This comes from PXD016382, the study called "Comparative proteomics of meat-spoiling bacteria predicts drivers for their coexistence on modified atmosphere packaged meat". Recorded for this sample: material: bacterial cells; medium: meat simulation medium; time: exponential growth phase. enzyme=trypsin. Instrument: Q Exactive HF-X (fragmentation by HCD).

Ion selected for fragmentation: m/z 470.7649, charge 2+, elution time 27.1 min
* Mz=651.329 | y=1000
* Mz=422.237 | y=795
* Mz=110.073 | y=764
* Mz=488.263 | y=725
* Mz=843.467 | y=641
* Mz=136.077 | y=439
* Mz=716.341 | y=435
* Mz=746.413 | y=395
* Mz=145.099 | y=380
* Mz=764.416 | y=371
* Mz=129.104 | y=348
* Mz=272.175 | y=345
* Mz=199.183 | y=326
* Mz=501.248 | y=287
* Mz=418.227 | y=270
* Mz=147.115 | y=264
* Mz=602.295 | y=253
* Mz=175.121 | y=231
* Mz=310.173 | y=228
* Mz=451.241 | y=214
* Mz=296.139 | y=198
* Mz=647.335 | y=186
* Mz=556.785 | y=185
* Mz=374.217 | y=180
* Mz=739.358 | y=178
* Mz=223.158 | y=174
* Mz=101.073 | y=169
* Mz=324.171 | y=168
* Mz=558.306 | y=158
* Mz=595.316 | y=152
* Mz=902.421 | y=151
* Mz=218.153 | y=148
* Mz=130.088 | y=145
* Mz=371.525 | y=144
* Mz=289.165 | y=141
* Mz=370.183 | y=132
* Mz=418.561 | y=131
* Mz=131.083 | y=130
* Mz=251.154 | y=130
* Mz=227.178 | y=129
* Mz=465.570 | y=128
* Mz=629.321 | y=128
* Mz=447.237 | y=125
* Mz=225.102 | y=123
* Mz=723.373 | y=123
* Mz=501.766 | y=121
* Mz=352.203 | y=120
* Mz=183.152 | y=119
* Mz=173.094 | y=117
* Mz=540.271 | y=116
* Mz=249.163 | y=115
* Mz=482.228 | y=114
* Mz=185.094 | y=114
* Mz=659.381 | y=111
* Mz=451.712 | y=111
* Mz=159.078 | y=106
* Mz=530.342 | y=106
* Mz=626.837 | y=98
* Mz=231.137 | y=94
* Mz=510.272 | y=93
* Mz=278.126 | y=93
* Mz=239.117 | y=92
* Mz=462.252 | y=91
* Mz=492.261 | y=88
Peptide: PPSEALQAK 99%
Modifications: none
Elemental formula: C41H69N11O14
Calculated monoisotopic mass: 939.5025 Da
Error: +13.5 ppm
Intensity explained: 25%
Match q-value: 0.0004
Precursor neutral mass: 939.515 Da
Cleavage: one end was not made by the enzyme
Residues whose order the peaks leave open: none
Ion assignments:
* Mz=651.329 | y=1000 | ann=unassigned
* Mz=422.237 | y=795 | ann=y8^2
* Mz=110.073 | y=764 | ann=unassigned
* Mz=488.263 | y=725 | ann=unassigned
* Mz=843.467 | y=641 | ann=y8
* Mz=136.077 | y=439 | ann=unassigned
* Mz=716.341 | y=435 | ann=unassigned
* Mz=746.413 | y=395 | ann=y7
* Mz=145.099 | y=380 | ann=unassigned
* Mz=764.416 | y=371 | ann=unassigned
* Mz=129.104 | y=348 | ann=y1-H2O
* Mz=272.175 | y=345 | ann=unassigned
* Mz=199.183 | y=326 | ann=unassigned
* Mz=501.248 | y=287 | ann=unassigned
* Mz=418.227 | y=270 | ann=unassigned
* Mz=147.115 | y=264 | ann=y1
* Mz=602.295 | y=253 | ann=unassigned
* Mz=175.121 | y=231 | ann=unassigned
* Mz=310.173 | y=228 | ann=unassigned
* Mz=451.241 | y=214 | ann=unassigned
* Mz=296.139 | y=198 | ann=unassigned
* Mz=647.335 | y=186 | ann=unassigned
* Mz=556.785 | y=185 | ann=unassigned
* Mz=374.217 | y=180 | ann=unassigned
* Mz=739.358 | y=178 | ann=unassigned
* Mz=223.158 | y=174 | ann=unassigned
* Mz=101.073 | y=169 | ann=Q immonium
* Mz=324.171 | y=168 | ann=unassigned
* Mz=558.306 | y=158 | ann=unassigned
* Mz=595.316 | y=152 | ann=b6
* Mz=902.421 | y=151 | ann=unassigned
* Mz=218.153 | y=148 | ann=y2
* Mz=130.088 | y=145 | ann=y1-NH3
* Mz=371.525 | y=144 | ann=unassigned
* Mz=289.165 | y=141 | ann=unassigned
* Mz=370.183 | y=132 | ann=unassigned
* Mz=418.561 | y=131 | ann=unassigned
* Mz=131.083 | y=130 | ann=unassigned
* Mz=251.154 | y=130 | ann=unassigned
* Mz=227.178 | y=129 | ann=unassigned
* Mz=465.570 | y=128 | ann=unassigned
* Mz=629.321 | y=128 | ann=unassigned
* Mz=447.237 | y=125 | ann=unassigned
* Mz=225.102 | y=123 | ann=unassigned
* Mz=723.373 | y=123 | ann=b7
* Mz=501.766 | y=121 | ann=unassigned
* Mz=352.203 | y=120 | ann=unassigned
* Mz=183.152 | y=119 | ann=unassigned
* Mz=173.094 | y=117 | ann=unassigned
* Mz=540.271 | y=116 | ann=unassigned
* Mz=249.163 | y=115 | ann=unassigned
* Mz=482.228 | y=114 | ann=b5
* Mz=185.094 | y=114 | ann=unassigned
* Mz=659.381 | y=111 | ann=y6
* Mz=451.712 | y=111 | ann=unassigned
* Mz=159.078 | y=106 | ann=unassigned
* Mz=530.342 | y=106 | ann=y5
* Mz=626.837 | y=98 | ann=unassigned
* Mz=231.137 | y=94 | ann=unassigned
* Mz=510.272 | y=93 | ann=unassigned
* Mz=278.126 | y=93 | ann=unassigned
* Mz=239.117 | y=92 | ann=unassigned
* Mz=462.252 | y=91 | ann=precursor-NH3^2
* Mz=492.261 | y=88 | ann=unassigned